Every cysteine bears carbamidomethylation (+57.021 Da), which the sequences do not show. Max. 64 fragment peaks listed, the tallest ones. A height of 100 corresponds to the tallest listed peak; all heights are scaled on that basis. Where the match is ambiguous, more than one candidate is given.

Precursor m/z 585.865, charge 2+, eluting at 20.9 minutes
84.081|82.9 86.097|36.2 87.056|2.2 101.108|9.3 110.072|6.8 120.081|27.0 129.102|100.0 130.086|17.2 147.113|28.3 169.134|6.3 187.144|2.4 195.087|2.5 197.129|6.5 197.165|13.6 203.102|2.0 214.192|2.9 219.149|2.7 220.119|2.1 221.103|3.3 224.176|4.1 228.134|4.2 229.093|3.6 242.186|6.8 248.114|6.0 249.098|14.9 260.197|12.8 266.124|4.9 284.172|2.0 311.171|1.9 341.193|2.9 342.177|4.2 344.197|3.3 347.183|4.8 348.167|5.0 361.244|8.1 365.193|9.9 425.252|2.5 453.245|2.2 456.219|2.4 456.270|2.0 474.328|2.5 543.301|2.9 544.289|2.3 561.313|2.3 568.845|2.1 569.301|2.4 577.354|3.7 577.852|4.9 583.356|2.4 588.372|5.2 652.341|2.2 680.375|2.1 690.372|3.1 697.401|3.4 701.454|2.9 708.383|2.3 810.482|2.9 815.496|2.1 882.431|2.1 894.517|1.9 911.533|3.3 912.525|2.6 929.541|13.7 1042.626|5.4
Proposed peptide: KINNLNLTLK
Estimated confidence: secure, 99%
Next best: nothing close
Modifications: none
Elemental formula: C52H95N15O15
Intensity explained: 69%
Bonds covered: 9 of 9
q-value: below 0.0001
From protein: TonB-dependent iron-siderophore receptor (VSAL_I0137, B6EP95)
Protein positions: 360-369
Organism: Aliivibrio salmonicida
Observed mass: 1169.715 Da
Fragment assignments:
y1	147.113
y2	260.197
y3	361.244
y4	474.328
y5	588.372
y6	701.454
y7	815.496
y8	929.541
y9	1042.626
b2	242.186
b5	583.356
b6	697.401
b7	810.482
b8	911.533
b8²⁺	456.270
y1-H2O	129.102
y1-NH3	130.086
b2-H2O	224.176
b4-NH3	453.245
b6-NH3	680.375
a1	101.108
a2	214.192
p-NH3²⁺	577.354
int(INN)	342.177
int(NNLN)	456.219
imm. K-NH3	84.081
imm. L/I	86.097
imm. N	87.056
p-NH3²⁺ isotope	577.852
Likely also present: QHVPVFVTEDM[Oxidation]IGHK, charge 3, m/z 584.96; its peaks: b2 266.124, y2 284.172, y3 341.193, b3 365.193, b5 561.313, b6 708.383

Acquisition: The sample originates from Aliivibrio salmonicida LFI1238. Experimental condition: strain: LFI1238; medium: minimal medium with 1% beta-chitin as sole carbon source; time: mid-exponential phase. Protein digestion was performed with trypsin. The instrument was Q Exactive, and the fragmentation method was HCD.